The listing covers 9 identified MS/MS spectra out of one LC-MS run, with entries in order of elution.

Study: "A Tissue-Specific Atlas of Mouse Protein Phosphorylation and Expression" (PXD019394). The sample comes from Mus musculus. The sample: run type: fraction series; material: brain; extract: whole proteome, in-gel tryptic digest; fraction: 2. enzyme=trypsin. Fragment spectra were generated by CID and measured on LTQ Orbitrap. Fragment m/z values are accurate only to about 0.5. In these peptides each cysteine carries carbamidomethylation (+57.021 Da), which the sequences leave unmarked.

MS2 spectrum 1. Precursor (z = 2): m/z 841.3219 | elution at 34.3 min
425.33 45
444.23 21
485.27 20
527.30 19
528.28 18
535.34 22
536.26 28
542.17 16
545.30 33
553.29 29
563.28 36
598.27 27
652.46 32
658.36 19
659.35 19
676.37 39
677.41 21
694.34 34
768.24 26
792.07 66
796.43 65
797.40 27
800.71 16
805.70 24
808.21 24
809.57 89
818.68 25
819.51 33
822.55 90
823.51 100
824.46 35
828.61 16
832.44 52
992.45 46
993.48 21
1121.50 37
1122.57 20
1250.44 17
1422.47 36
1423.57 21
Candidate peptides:
1) VCGDEECSM(+15.99)LM(+15.99)YR, 99%
Peak identities:
* 485.27 = y3+
* 598.27 = y4+
* 992.45 = y7+
* 1121.50 = y8+
* 1250.44 = y9+
* 1422.47 = y11+
* 792.07 = y12++
* 993.48 = y7+ 13C
* 1122.57 = y8+ 13C
* 1423.57 = y11+ 13C

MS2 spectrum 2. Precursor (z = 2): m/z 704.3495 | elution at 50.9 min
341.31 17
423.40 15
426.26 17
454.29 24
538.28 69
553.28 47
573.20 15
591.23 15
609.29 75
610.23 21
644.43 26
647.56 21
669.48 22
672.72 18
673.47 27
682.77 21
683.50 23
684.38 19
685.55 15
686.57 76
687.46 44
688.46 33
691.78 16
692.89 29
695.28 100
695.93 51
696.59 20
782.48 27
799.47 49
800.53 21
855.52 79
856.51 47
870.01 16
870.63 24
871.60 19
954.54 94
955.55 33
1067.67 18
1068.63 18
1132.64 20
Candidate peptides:
1) NPEIVFVADM(+15.99)TR, 99%
Peak identities:
* 423.40 = y3+
* 538.28 = y4+
* 609.29 = y5+
* 855.52 = y7+
* 954.54 = y8+
* 1067.67 = y9+
* 647.56 = y11++
* 341.31 = b3+
* 454.29 = b4+
* 553.28 = b5+
* 799.47 = b7+
* 870.63 = b8+
* 1132.64 = b10+
* 591.23 = y5-H2O+
* 782.48 = b7-NH3+
* 426.26 = a4+
* 695.28 = parent-H2O++
* 610.23 = y5+ 13C
* 800.53 = b7+ 13C
* 856.51 = y7+ 13C
* 955.55 = y8+ 13C

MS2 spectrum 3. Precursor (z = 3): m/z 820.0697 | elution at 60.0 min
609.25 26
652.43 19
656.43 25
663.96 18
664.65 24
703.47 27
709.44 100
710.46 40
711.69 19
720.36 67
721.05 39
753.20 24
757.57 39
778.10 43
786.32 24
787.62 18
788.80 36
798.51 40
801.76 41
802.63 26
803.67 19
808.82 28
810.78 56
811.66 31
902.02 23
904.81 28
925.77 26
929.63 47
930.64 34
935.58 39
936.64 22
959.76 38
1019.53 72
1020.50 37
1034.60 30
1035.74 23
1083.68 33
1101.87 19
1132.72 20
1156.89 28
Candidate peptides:
1) LESHAAPCSSSAQLDFTDPLLAK, 90%
Peak identities:
* 656.43 = y6+
* 757.57 = y7+
* 904.81 = y8+
* 1019.53 = y9+
* 1132.72 = y10+
* 925.77 = y17++
* 609.25 = b6+
* 663.96 = b13++
* 720.36 = b14++
* 778.10 = b15++
* 902.02 = b17++
* 959.76 = b18++
* 1156.89 = b22++
* 1020.50 = y9+ 13C

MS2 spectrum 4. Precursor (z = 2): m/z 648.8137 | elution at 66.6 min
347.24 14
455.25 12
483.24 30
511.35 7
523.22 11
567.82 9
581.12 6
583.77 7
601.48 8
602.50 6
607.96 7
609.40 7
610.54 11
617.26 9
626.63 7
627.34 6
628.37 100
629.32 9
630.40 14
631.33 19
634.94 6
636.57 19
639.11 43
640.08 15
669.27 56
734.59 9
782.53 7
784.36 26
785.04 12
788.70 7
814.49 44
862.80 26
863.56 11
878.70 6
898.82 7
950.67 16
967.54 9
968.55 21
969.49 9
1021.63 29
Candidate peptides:
1) (-17.03)-QEEIWPALGDR, 90%
Peak identities:
* 347.24 = y3+
* 628.37 = y6+
* 814.49 = y7+
* 483.24 = b4+
* 669.27 = b5+
* 455.25 = a4+
* 629.32 = y6+ 13C

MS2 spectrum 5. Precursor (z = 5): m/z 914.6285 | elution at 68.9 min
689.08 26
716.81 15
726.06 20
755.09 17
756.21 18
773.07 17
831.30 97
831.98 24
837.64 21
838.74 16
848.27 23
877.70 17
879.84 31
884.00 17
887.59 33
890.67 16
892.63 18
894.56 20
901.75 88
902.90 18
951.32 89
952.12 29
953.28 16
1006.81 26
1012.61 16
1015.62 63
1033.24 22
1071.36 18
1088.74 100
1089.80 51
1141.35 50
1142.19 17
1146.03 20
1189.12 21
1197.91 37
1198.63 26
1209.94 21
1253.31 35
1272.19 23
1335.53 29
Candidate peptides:
1) KPQSYEDHIESQSEDQYSELFQVQEITTDDIDLEPEKR, 90%
Peak identities:
* 773.07 = y13++
* 837.64 = y14++
* 901.75 = y15++
* 1088.74 = y18++
* 1209.94 = y20++
* 1253.31 = y21++
* 848.27 = b7+
* 887.59 = b15++
* 1033.24 = b17++
* 1141.35 = b19++
* 1197.91 = b20++
* 1335.53 = b22++
* 951.32 = b16++ or y16++

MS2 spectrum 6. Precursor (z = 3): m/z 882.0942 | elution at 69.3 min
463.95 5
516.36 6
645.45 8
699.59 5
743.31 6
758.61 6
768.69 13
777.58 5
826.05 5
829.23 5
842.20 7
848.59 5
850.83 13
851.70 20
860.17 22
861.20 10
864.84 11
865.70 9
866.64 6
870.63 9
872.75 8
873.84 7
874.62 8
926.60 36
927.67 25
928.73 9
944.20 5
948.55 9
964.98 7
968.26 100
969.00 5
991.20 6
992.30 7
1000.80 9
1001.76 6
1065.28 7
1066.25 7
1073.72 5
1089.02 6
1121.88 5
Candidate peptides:
1) SGALGHGEMLSLDESSFPALELNNR, 90%
Peak identities:
* 516.36 = y4+
* 645.45 = y5+
* 758.61 = y6+
* 926.60 = y8+
* 463.95 = y8++
* 1073.72 = y9+
* 968.26 = y17++
* 699.59 = b14++
* 860.17 = b17++
* 944.20 = b19++
* 1000.80 = b20++
* 1065.28 = b21++
* 850.83 = b17-H2O++
* 927.67 = y8+ 13C

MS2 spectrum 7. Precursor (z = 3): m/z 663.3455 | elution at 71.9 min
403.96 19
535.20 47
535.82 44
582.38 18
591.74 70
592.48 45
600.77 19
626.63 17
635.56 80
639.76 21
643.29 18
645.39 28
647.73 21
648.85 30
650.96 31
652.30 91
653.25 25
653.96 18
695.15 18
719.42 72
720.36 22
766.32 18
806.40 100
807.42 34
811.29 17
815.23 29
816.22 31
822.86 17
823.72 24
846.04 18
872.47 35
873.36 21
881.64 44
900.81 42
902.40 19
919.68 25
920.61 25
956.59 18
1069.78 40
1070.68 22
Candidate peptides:
1) LLVQSSAEQLLSPECWK, 90%
Peak identities:
* 719.42 = y5+
* 806.40 = y6+
* 403.96 = y6++
* 919.68 = y7+
* 645.39 = y10++
* 881.64 = y15++
* 956.59 = b9+
* 1069.78 = b10+
* 535.20 = b10++
* 591.74 = b11++
* 635.56 = b12++
* 626.63 = b12-H2O++
* 720.36 = y5+ 13C
* 807.42 = y6+ 13C
* 1070.68 = b10+ 13C

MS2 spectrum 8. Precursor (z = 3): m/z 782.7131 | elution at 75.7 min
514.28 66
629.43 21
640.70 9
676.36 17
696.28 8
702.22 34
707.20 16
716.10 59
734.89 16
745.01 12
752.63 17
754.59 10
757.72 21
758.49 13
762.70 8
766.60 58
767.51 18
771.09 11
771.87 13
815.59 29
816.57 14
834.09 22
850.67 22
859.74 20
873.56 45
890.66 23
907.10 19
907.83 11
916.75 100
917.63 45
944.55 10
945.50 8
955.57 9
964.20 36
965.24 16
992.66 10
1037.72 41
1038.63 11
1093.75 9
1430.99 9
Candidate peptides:
1) SGQFFLDSIAHNITWDPAGNR, 99%
Peak identities:
* 514.28 = y5+
* 629.43 = y6+
* 815.59 = y7+
* 916.75 = y8+
* 676.36 = y12++
* 834.09 = y15++
* 890.66 = y16++
* 964.20 = y17++
* 1037.72 = y18++
* 734.89 = y19+++
* 1430.99 = b13+
* 716.10 = b13++
* 766.60 = b14++
* 859.74 = b15++
* 707.20 = b13-H2O++
* 757.72 = b14-H2O++
* 850.67 = b15-H2O++
* 816.57 = y7+ 13C
* 917.63 = y8+ 13C

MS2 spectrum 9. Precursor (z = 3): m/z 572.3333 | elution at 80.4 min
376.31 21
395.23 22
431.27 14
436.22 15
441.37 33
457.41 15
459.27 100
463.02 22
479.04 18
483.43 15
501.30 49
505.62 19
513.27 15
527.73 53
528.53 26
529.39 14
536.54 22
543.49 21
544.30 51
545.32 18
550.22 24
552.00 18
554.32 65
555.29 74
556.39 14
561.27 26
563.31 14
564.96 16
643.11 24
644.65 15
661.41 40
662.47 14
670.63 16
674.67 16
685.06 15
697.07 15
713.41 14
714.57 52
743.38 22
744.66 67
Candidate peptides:
1) FAVLIGLIQVGEVSNR, 90%
Peak identities:
* 376.31 = y3+
* 661.41 = y6+
* 501.30 = y9++
* 643.11 = y12++
* 431.27 = b4+
* 544.30 = b5+
* 714.57 = b7+
* 527.73 = b10++
* 670.63 = b13++
* 545.32 = b5+ 13C
* 662.47 = y6+ 13C